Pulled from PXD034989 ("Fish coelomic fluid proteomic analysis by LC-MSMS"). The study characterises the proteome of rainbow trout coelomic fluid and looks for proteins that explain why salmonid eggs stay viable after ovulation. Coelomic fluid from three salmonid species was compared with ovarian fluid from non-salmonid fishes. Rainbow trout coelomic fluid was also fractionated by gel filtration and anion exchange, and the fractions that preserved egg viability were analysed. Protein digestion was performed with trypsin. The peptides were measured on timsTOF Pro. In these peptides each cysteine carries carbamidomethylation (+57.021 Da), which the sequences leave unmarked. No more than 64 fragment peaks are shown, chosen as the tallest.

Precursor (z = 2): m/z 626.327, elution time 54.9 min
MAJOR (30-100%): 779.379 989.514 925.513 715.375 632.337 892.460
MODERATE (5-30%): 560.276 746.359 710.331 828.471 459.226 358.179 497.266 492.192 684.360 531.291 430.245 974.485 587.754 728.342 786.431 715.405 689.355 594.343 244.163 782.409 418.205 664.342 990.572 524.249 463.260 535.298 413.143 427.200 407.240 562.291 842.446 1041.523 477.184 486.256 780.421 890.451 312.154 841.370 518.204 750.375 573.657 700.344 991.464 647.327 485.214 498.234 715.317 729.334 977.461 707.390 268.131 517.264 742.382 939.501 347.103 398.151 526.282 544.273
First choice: YVPIM(+15.99)TTWPK 0.99
Elemental formula: C60H90N12O15S; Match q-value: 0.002; Observed mass: 1250.639 Da; Residues the ladder does not order: Y1-V2, P9-K10
Labelled peaks: 244.163 y2, 430.245 y3, 531.291 y4, 632.337 y5, 779.379 y6, 892.460 y7, 989.514 y8, 715.375 y6-64, 925.513 y8-64, 486.256 y8-18^2, 358.179 internal PIM(+15.99), 459.226 internal PIM(+15.99)T, 560.276 internal PIM(+15.99)TT, 746.359 internal PIM(+15.99)TTW